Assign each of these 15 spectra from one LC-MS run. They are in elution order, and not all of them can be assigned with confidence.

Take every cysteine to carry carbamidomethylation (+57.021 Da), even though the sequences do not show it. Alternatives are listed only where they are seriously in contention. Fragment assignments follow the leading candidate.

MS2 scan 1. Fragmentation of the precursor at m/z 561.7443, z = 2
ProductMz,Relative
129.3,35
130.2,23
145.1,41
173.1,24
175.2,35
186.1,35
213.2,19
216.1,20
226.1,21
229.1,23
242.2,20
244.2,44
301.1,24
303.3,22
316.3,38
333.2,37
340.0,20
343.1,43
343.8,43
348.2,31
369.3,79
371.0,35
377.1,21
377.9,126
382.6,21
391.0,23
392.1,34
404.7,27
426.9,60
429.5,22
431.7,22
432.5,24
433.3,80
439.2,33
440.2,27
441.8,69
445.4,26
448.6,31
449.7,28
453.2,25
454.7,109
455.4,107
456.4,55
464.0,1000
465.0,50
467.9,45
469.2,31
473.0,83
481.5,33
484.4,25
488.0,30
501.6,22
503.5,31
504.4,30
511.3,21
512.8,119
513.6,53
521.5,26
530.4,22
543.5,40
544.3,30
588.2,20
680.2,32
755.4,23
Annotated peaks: 371.0 = y3, 173.1 = b2, 301.1 = b3, 216.1 = y2-H3PO4, 454.7 = y9-H3PO4++, 145.1 = a2
Proposed sequence: DGKFMATGS[+79.9663]K via the M+1 peak - 80%
Measured neutral mass: 1121.474 Da (M+1 peak)

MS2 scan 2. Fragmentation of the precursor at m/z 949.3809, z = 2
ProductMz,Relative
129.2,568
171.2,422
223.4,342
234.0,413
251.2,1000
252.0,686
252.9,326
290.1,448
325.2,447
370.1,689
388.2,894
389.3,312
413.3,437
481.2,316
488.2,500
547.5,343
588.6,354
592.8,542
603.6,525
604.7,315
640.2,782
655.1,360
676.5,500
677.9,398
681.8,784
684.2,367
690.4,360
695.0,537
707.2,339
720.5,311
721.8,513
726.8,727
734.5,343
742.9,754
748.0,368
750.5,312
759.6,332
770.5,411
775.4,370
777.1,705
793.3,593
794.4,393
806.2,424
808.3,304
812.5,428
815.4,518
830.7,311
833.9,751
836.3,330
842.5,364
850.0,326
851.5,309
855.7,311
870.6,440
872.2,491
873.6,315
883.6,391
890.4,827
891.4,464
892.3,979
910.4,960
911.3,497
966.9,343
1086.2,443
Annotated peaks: 684.2 = y5, 251.2 = b2, 388.2 = b3, 775.4 = b7, 890.4 = b8, 290.1 = y3-H3PO4, 910.4 = y8-H3PO4, 389.3 = b3 13C, 891.4 = b8 13C
Proposed sequence: LHHNSVSDPVKS[+79.9663]EDS[+79.9663]S - 55%; else LHHNSVSDPVKSEDS[+79.9663]S[+79.9663] - 25%; else LHHNSVS[+79.9663]DPVKS[+79.9663]EDSS - 5%
The peaks do not settle the modification site.
Taxon: Saccharomyces cerevisiae | Measured neutral mass: 1896.747 Da

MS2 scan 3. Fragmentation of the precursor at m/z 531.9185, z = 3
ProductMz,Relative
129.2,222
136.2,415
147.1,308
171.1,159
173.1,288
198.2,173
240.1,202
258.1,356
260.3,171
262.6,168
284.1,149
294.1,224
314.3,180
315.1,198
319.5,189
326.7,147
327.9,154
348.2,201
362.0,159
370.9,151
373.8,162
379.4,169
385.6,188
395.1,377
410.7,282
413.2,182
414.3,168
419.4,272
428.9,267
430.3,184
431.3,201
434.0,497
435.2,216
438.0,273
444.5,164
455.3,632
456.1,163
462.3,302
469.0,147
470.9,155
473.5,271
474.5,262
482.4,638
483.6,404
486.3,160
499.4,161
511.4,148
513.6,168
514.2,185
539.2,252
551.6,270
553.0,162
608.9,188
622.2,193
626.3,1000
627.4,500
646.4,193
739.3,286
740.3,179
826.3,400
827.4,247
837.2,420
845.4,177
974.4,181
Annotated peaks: 147.1 = y1, 294.1 = y2, 395.1 = y3, 198.2 = y3++, 539.2 = y5, 626.3 = y6, 739.3 = y7, 826.3 = y8, 240.1 = b2-H3PO4, 455.3 = b4-H3PO4, 622.2 = b5-H2O, 837.2 = b7-H2O, 379.4 = b7-H3PO4++, 499.4 = prec-H3PO4+++, 456.1 = b4-H3PO4 13C, 627.4 = y6 13C, 740.3 = y7 13C, 827.4 = y8 13C
Proposed sequence: RT[+79.9663]SQSQSLSGSTFK - 45%; else RTS[+79.9663]QSQSLSGSTFK - 30%; else RTSQS[+79.9663]QSLSGSTFK - 20%
The peaks do not settle the modification site.
Taxon: Saccharomyces cerevisiae | Measured neutral mass: 1592.734 Da

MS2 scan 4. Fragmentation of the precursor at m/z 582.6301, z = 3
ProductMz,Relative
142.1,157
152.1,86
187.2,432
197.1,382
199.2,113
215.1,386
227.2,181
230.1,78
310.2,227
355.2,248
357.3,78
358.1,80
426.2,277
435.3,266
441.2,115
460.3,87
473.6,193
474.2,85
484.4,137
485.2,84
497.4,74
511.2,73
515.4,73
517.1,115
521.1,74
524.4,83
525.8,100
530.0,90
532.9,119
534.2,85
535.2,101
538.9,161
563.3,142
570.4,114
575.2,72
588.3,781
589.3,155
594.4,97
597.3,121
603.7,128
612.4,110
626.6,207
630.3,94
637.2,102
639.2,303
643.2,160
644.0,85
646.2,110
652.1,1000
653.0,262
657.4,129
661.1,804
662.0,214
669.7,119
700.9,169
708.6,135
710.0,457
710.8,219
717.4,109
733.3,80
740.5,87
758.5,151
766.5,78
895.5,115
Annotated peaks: 588.3 = y5, 497.4 = y8++, 532.9 = y9++, 710.0 = y12++, 766.5 = y13++, 215.1 = b2, 570.4 = y5-H2O, 657.4 = y6-H3PO4, 895.5 = y8-H3PO4, 612.4 = y11-H3PO4++, 197.1 = b2-H2O, 310.2 = b3-H2O, 187.2 = a2, 661.1 = y12-H3PO4++ or y11++, 589.3 = y5 13C
Proposed sequence: LTIPEQAHTS[+79.9663]PTSRK - 95%
Mods: phosphorylation on S10 | Calculated mass: 1744.8509 Da | Taxon: Saccharomyces cerevisiae | Measured neutral mass: 1744.868 Da

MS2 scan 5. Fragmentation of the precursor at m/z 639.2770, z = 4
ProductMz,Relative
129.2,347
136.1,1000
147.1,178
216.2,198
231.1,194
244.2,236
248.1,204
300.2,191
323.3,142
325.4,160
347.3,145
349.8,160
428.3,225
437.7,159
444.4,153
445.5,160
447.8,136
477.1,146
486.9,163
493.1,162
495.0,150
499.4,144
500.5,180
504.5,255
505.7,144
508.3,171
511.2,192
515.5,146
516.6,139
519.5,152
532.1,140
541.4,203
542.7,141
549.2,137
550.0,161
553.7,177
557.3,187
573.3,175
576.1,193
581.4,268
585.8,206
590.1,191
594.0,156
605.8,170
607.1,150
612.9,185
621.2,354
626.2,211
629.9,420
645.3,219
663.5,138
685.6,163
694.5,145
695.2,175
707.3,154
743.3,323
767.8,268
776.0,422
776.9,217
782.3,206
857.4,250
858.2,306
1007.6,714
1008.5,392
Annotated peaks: 532.1 = y4, 695.2 = y5, 782.3 = y6, 1007.6 = y8, 629.9 = y10++, 694.5 = y11++, 776.0 = y12++, 857.4 = y13++, 216.2 = b2, 300.2 = b3-NH3, 743.3 = b7-H3PO4, 136.1 = Y immonium, 1008.5 = y8 13C
Proposed sequence: SKTES[+79.9663]EVYYENHPQSYYHGR - 45%; else SKT[+79.9663]ESEVYYENHPQSYYHGR - 40%; else S[+79.9663]KTESEVYYENHPQSYYHGR - 10%
The peaks do not settle the modification site.
Taxon: Saccharomyces cerevisiae | Measured neutral mass: 2553.079 Da

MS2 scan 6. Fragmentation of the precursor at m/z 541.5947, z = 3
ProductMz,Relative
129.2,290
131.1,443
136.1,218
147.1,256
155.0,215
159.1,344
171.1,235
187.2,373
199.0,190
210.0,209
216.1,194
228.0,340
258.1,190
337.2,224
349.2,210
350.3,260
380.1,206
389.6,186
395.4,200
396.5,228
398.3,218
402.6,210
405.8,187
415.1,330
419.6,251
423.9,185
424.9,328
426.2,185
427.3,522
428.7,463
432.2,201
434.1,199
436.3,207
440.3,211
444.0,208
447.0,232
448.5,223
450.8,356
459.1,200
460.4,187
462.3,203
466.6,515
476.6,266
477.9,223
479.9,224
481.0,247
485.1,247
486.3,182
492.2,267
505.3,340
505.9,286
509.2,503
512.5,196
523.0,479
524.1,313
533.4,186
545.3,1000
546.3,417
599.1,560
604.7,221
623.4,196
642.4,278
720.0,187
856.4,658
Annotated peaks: 349.2 = y3, 545.3 = y5, 856.4 = y8, 485.1 = y9++, 599.1 = y11++, 642.4 = y12++, 159.1 = b2, 131.1 = a2, 428.7 = y8++ or y12+++, 509.2 = prec-H3PO4+++, 546.3 = y5 13C
Proposed sequence: SAT[+79.9663]SINLSSHPVSSR - 55%; else SATS[+79.9663]INLSSHPVSSR - 25%; else S[+79.9663]ATSINLSSHPVSSR - 15%
The peaks do not settle the modification site.
Taxon: Saccharomyces cerevisiae | Measured neutral mass: 1621.762 Da

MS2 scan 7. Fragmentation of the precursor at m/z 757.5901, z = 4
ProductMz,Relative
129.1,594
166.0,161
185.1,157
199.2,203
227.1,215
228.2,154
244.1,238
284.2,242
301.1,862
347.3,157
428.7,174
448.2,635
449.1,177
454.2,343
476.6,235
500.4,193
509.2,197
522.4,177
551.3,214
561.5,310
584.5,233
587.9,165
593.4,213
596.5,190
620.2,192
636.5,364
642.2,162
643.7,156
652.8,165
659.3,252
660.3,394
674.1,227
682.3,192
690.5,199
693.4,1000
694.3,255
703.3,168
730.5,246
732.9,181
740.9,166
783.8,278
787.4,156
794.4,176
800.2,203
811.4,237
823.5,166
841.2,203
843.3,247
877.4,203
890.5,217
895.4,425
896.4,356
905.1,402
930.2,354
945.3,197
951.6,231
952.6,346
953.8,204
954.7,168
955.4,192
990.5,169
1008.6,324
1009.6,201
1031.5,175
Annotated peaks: 509.2 = y5, 596.5 = y6, 693.4 = y7, 347.3 = y7++, 794.4 = y8, 895.4 = y9, 1008.6 = y10, 561.5 = y11++, 301.1 = b2, 448.2 = b3, 584.5 = b10++, 636.5 = b16+++, 129.1 = y1-H2O, 823.5 = b14-H2O++, 905.1 = b16-H3PO4++, 674.1 = y13-H2O++ or b17+++, 877.4 = y9-H2O or y25-H3PO4+++, 990.5 = y10-H2O or y18-H2O++, 449.1 = b3 13C, 694.3 = y7 13C, 1009.6 = y10 13C
Proposed sequence: YHFPSSSHSHSNS[+79.9663]QNELLTTPSSSSTK - 20%; else YHFPS[+79.9663]SSHSHSNSQNELLTTPSSSSTK - 20%; else YHFPSSSHSHS[+79.9663]NSQNELLTTPSSSSTK - 15%; else YHFPSSS[+79.9663]HSHSNSQNELLTTPSSSSTK - 15%
The peaks do not settle the modification site.
Measured neutral mass: 3026.331 Da

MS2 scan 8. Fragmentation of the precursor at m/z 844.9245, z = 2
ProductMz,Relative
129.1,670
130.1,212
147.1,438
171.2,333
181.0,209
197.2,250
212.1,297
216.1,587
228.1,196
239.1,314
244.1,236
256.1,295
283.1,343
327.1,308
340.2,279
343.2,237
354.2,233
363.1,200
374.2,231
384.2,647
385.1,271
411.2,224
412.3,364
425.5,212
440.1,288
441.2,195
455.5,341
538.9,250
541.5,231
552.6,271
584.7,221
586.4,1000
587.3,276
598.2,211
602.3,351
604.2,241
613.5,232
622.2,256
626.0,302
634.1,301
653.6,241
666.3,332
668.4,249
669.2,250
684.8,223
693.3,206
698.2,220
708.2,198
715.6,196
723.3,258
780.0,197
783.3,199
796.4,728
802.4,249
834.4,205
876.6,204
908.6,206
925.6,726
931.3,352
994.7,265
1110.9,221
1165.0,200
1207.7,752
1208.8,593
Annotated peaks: 147.1 = y1, 374.2 = y3, 586.4 = y5, 925.6 = y8, 1207.7 = y11, 668.4 = y12++, 354.2 = b3, 693.3 = b6, 129.1 = y1-H2O, 908.6 = y8-NH3, 256.1 = b3-H3PO4, 384.2 = b4-H3PO4, 876.6 = b9-H3PO4, 239.1 = a2, 666.3 = b13-H3PO4++ or b7-H3PO4, 715.6 = y6 or b13++, 587.3 = y5 13C, 1208.8 = y11 13C
Proposed sequence: S[+79.9663]VSKPNAPLEPDNIK - 80%; else SVS[+79.9663]KPNAPLEPDNIK - 20%
The peaks do not settle the modification site.
Taxon: Saccharomyces cerevisiae | Measured neutral mass: 1687.834 Da

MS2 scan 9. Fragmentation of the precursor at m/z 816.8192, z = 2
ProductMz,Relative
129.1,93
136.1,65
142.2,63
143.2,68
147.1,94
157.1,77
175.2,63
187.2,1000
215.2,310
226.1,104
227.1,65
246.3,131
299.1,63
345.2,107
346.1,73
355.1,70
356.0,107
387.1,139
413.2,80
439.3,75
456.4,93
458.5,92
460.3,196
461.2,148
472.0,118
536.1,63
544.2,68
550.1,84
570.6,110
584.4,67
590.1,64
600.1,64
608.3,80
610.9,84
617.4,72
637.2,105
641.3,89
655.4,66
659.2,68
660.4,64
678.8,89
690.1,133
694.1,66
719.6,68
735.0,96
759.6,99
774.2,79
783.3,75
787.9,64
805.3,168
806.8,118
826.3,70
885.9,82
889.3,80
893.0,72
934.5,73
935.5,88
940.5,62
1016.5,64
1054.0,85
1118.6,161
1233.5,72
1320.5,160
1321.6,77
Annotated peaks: 147.1 = y1, 246.3 = y2, 345.2 = y3, 460.3 = y4, 805.3 = y7, 934.5 = y8, 215.2 = b2, 129.1 = y1-H2O, 1118.6 = y10-H3PO4, 1233.5 = y11-H3PO4, 617.4 = y11-H3PO4++, 1320.5 = y12-H3PO4, 187.2 = a2, 1321.6 = y12-H3PO4 13C
Proposed sequence: TLSDS[+79.9663]DEDDDDVVK - 85%; else TLS[+79.9663]DSDEDDDDVVK - 10%
The peaks do not settle the modification site.
Mods: phosphorylation on S5 | Calculated mass: 1631.6087 Da | Taxon: Saccharomyces cerevisiae | Measured neutral mass: 1631.624 Da

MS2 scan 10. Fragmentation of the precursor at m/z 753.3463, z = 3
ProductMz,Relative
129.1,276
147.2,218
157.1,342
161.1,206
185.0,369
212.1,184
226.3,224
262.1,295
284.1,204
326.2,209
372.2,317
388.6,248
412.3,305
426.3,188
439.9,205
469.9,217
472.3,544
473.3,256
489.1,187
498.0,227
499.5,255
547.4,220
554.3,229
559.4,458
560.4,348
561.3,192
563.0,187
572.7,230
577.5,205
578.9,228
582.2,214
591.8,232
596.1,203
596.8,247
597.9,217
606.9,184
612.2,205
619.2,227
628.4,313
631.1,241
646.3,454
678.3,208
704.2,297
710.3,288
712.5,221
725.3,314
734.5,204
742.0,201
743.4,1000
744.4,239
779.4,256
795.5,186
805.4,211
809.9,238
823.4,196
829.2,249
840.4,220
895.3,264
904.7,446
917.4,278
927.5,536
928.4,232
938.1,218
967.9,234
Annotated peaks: 262.1 = y2, 472.3 = y4, 559.4 = y5, 646.3 = y6, 743.4 = y7, 372.2 = y7++, 927.5 = y9, 710.3 = y13++, 895.3 = y17++, 628.4 = b7, 725.3 = b8, 157.1 = y1-H2O, 795.5 = y16-H3PO4++, 938.1 = y19-H3PO4++, 161.1 = a2, 744.4 = y7 13C, 928.4 = y9 13C
Proposed sequence: TSPSPTGPNPNNS[+79.9663]PSPSSPISR - 90%
Mods: phosphorylation on S13 | Calculated mass: 2257.0012 Da | Taxon: Saccharomyces cerevisiae | Measured neutral mass: 2257.017 Da

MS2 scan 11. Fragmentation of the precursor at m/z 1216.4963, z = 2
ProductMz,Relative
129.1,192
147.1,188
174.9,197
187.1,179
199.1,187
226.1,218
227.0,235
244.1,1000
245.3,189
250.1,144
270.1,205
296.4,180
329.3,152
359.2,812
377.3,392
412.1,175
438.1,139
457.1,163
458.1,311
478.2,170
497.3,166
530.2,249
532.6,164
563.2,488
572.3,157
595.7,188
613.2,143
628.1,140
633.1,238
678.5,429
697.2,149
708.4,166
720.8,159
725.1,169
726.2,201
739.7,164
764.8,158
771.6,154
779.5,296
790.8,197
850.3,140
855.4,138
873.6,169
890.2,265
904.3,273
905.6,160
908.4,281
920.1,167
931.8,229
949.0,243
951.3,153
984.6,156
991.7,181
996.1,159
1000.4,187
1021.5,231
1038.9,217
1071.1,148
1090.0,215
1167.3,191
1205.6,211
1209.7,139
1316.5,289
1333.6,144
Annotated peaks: 147.1 = y1, 377.3 = y3, 563.2 = y5, 678.5 = y6, 908.4 = y8, 1021.5 = y9, 244.1 = b2, 359.2 = b3, 458.1 = b4, 572.3 = b5, 129.1 = y1-H2O, 1205.6 = y11-H3PO4, 1333.6 = y12-H3PO4, 226.1 = b2-H2O
Proposed sequence: NEDVNIDSNQS[+79.9663]DIETDGETEK - 85%; else NEDVNIDS[+79.9663]NQSDIETDGETEK - 15%
The peaks do not settle the modification site.
Mods: phosphorylation on S11 | Calculated mass: 2430.9548 Da | Taxon: Saccharomyces cerevisiae | Measured neutral mass: 2430.978 Da

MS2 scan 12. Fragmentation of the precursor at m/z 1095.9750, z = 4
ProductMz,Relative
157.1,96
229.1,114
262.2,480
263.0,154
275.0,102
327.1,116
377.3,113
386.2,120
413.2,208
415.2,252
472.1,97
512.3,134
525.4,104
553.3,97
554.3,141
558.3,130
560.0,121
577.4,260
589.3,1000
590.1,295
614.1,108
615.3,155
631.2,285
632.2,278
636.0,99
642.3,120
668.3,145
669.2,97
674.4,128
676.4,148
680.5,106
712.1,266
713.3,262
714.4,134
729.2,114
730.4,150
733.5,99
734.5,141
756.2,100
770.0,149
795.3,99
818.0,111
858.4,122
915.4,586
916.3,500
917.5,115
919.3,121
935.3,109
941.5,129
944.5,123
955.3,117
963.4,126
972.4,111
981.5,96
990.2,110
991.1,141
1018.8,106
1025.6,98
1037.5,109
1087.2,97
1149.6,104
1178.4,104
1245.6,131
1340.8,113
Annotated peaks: 262.2 = y2, 377.3 = y3, 589.3 = y5, 915.4 = y8, 1245.6 = y11, 680.5 = y12++, 577.4 = b5, 157.1 = y1-H2O, 631.2 = b6-NH3, 941.5 = b9-NH3, 590.1 = y5 13C
Proposed sequence: SNNNFAVPNCSTNSNSSQQQLTTPSDDLNSNEPNDPDDSR - 60%
Measured neutral mass: 4379.871 Da

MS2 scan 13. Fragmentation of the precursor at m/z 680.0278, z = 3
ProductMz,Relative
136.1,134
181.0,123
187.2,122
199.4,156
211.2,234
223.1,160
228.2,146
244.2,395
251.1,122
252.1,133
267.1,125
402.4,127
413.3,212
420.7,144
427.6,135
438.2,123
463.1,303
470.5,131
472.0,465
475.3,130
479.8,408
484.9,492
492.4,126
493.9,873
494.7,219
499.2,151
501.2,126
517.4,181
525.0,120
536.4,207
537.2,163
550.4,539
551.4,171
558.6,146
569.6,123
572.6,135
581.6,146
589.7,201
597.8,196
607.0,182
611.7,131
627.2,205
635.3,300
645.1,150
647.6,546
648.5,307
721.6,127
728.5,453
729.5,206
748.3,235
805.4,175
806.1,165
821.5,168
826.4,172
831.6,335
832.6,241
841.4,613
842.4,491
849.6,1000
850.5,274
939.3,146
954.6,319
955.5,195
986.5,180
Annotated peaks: 244.2 = y2, 826.4 = y7, 939.3 = y8, 470.5 = y8++, 228.2 = b2, 635.3 = b5, 748.3 = b6, 849.6 = b7, 986.5 = b8, 493.9 = b8++, 550.4 = b9++, 607.0 = b10++, 721.6 = b12++, 499.2 = y5-H3PO4, 627.2 = y6-H3PO4, 728.5 = y7-H3PO4, 484.9 = b8-H2O++, 647.6 = prec-H3PO4+++, 136.1 = Y immonium, 729.5 = y7-H3PO4 13C, 850.5 = b7 13C
Proposed sequence: ARPFYLTHLITQSVS[+79.9663]PK - 90%
Mods: phosphorylation on S15 | Calculated mass: 2037.0449 Da | Taxon: Saccharomyces cerevisiae | Measured neutral mass: 2037.062 Da

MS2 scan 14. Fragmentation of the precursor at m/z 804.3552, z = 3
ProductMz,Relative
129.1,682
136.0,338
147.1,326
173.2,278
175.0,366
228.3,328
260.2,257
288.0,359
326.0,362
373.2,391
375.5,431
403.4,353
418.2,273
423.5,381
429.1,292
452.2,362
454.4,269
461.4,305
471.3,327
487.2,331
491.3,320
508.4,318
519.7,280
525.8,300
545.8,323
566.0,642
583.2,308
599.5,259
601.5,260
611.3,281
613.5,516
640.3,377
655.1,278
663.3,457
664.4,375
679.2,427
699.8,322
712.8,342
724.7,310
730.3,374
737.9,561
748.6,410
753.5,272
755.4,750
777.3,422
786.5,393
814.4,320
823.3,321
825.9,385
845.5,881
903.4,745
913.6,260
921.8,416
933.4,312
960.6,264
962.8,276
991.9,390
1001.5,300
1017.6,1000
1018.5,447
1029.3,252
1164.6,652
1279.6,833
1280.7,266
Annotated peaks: 175.0 = y1, 487.2 = y4, 601.5 = y5, 730.3 = y6, 845.5 = y7, 423.5 = y7++, 960.6 = y8, 1017.6 = y9, 1164.6 = y10, 583.2 = y10++, 1279.6 = y11, 640.3 = y11++, 825.9 = y15++, 611.3 = y16+++, 228.3 = b2, 962.8 = b17++, 777.3 = b7-H3PO4, 1001.5 = b9-H2O, 461.4 = b9-H3PO4++, 129.1 = a1, 1018.5 = y9 13C, 1280.7 = y11 13C
Proposed sequence: RAS[+79.9663]DAT[+79.9663]LGSIDFGDDENIAKR - 90%; else RAS[+79.9663]DATLGS[+79.9663]IDFGDDENIAKR - 5%
The peaks do not settle the modification site.
Mods: phosphorylation on S3 and phosphorylation on T6 | Calculated mass: 2410.0203 Da | Taxon: Saccharomyces cerevisiae | Measured neutral mass: 2410.044 Da

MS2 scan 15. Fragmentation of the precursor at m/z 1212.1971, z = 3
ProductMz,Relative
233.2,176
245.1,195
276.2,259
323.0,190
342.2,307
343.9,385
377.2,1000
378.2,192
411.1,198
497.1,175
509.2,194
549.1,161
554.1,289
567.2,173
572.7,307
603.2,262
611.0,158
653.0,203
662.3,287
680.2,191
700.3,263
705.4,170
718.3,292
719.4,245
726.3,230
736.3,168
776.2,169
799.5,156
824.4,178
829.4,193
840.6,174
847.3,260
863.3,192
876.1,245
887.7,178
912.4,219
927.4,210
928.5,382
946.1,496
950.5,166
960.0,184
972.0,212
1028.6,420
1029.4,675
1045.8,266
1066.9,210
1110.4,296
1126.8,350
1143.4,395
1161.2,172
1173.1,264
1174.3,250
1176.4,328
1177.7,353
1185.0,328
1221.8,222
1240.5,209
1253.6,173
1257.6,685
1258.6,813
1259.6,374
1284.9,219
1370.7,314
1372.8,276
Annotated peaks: 276.2 = y2, 377.2 = y3, 726.3 = y6, 927.4 = y8, 1028.6 = y9, 1143.4 = y10, 1257.6 = y11, 1370.7 = y12, 829.4 = b8, 1240.5 = y11-NH3, 1173.1 = y20-H2O++, 378.2 = y3 13C
Proposed sequence: GNNNNSIDDINTQPDEFNDFLNDTSNSFDTTR - 90%
Mods: none | Calculated mass: 3633.5364 Da | Taxon: Saccharomyces cerevisiae | Measured neutral mass: 3633.569 Da

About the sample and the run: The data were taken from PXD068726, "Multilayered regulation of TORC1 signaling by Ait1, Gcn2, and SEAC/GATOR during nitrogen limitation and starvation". Sample species: Saccharomyces cerevisiae. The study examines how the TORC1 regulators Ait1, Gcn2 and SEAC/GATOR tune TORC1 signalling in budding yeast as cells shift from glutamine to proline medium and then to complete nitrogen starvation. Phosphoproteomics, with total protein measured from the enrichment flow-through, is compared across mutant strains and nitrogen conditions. Digestion: trypsin. For these measurements the instrument was Orbitrap Fusion Lumos. Expect fragment mass errors of up to 0.5 m/z.